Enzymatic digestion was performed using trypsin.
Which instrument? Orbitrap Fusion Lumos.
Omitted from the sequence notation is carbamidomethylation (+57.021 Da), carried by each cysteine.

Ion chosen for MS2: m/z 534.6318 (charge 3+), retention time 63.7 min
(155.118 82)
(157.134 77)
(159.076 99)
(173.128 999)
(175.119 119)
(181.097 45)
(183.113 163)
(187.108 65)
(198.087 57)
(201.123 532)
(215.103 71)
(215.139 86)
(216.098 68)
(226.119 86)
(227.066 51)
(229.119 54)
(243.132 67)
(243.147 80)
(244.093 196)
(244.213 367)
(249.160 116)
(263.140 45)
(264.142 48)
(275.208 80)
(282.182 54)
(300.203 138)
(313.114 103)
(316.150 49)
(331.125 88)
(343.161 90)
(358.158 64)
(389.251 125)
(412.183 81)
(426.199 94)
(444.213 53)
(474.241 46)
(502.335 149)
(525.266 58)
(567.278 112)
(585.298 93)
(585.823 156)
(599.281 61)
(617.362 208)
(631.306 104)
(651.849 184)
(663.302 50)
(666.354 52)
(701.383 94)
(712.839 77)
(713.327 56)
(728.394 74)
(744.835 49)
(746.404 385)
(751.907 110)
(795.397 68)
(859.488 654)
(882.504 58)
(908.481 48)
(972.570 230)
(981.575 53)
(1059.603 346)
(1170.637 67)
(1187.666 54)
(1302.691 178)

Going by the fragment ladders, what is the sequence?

Given a precursor m/z of 534.6318 and a charge of 3+, the neutral mass equals 1600.874 Da.

For the y series, read from the C-terminus and start from water plus a proton (19.018):
y2 275.208: +256.190 = a gap consistent with K + K
y3 389.251: +114.043 = N
y4 502.335: +113.084 = L/I
y5 617.362: +115.027 = D
y6 746.404: +129.042 = E
y7 859.488: +113.084 = L/I
y8 972.570: +113.082 = L/I
y9 1059.603: +87.033 = S
y10 1187.666: +128.063 = Q
y11 1302.691: +115.025 = D
Gap from the last y ion to MH+: 299.19 = residues left unassigned

Together the steps give [299.19 Da]DQSLLEDLN[256.190 Da], with each open stretch written as its mass. L = Leu or Ile.

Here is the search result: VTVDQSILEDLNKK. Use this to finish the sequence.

- VTV: calculated 299.185, observed 299.19
- KK: calculated 256.190, observed 256.190
Its calculated mass is 1600.867 Da, and the precursor gives 1600.874.

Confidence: 0.99
Peaks accounted for:
275.208: y2
389.251: y3
502.335: y4
617.362: y5
746.404: y6
859.488: y7
972.570: y8
1059.603: y9
1187.666: y10
1302.691: y11
651.849: y11²⁺
701.383: y12²⁺
751.907: y13²⁺
201.123: b2
728.394: b13²⁺
1170.637: y10-NH3
585.823: y10-NH3²⁺
183.113: b2-H2O
282.182: b3-H2O
525.266: b5-H2O
173.128: a2
187.108: internal VD-CO
198.087: internal QS-H2O
215.103: internal VD
215.139: internal LE-CO
216.098: internal QS
229.119: internal DL
243.132: internal LE
243.147: internal NK
244.093: internal DQ
313.114: internal DQS-H2O
316.150: internal TVD
331.125: internal DQS
343.161: internal VDQ
358.158: internal LED
444.213: internal TVDQ